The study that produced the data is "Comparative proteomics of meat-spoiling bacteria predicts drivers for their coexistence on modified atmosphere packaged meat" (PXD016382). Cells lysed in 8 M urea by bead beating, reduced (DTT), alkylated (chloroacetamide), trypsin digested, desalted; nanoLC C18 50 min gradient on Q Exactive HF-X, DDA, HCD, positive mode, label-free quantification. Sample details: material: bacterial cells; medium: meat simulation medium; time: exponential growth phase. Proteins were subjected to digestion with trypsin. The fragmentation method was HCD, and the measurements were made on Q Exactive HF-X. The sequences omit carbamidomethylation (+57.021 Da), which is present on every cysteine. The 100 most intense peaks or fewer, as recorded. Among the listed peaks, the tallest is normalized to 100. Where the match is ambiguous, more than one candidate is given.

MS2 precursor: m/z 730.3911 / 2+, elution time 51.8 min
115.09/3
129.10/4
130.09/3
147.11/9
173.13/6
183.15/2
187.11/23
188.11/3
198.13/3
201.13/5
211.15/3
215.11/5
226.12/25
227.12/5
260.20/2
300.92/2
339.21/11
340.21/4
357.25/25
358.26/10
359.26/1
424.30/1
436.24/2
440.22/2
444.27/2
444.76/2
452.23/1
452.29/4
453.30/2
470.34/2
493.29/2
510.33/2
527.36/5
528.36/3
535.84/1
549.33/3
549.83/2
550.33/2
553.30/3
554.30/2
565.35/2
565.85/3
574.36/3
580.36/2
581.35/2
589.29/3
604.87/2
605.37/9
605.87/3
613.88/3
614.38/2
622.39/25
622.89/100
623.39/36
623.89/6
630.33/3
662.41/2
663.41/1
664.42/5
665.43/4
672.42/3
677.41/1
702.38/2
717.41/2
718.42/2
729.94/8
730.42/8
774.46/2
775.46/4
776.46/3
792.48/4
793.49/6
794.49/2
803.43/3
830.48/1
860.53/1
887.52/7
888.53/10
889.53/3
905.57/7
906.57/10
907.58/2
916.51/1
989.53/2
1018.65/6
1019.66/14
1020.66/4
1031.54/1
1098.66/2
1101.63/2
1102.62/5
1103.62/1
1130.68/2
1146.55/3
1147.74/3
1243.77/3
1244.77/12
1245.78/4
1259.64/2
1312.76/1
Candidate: SIIDDLTIHYNR, 90%
Share of listed intensity explained: 5%
Bonds covered: 7 of 11
Neutral mass: 1458.768 Da
Residues whose order the peaks leave open: S1-I2, I3-D4, Y10-R12
Marked peaks:
452.23,y3
589.29,y4
702.38,y5
803.43,y6
916.51,y7
1031.54,y8
1259.64,y10
630.33,y10(2+)
201.13,b2
173.13,a2
Likely co-fragmented peptide: DVPQLIQHGLPLK, charge 2, m/z 729.44; its peaks: y1 147.11, b2 215.11, y2 260.20, y3 357.25, b4 440.22, y4 470.34, y5 527.36, b5 553.30, y6 664.42, y7 792.48, y8 905.57, y9 1018.65, b10 1101.63, y11 1243.77